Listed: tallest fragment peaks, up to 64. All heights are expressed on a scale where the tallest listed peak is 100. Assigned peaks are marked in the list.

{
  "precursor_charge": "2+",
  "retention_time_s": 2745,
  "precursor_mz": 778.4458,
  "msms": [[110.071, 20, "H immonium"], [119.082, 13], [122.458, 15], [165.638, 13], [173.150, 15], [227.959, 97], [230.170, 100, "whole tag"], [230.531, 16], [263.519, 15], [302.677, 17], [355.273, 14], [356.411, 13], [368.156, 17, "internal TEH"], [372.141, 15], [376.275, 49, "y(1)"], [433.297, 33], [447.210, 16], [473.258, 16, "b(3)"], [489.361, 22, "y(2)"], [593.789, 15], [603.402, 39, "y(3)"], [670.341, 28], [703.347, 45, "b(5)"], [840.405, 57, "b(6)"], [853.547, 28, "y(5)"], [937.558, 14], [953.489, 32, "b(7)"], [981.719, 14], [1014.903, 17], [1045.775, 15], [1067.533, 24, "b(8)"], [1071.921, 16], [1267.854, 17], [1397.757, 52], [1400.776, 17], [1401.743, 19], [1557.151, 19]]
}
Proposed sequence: [TMT6plex]-GGETEHINLK[TMT6plex] 99%
Modifications: a TMT 6/10/11-plex tag on the N-terminus and a TMT 6/10/11-plex tag on K10 | Chemical formula: C62[13C]8H116N16[15N]2O21 | Theoretical neutral mass: 1554.8772 Da | Precursor error: -0.1 ppm | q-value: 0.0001 | Precursor neutral mass: 1554.877 Da | Residues whose order the peaks leave open: G1-E3, T4-E5

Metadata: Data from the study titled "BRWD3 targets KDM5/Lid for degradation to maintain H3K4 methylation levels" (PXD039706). Derived from Drosophila melanogaster. The sample: material: embryos; time: 18-24 h after egg laying; extract: anti-HA immunoprecipitation; mixed conditions: BRWD3-HA IP and Oregon-R control IP, 3 replicates each. Protease for the digest: trypsin. The instrument was Orbitrap Fusion, and the fragmentation method was HCD.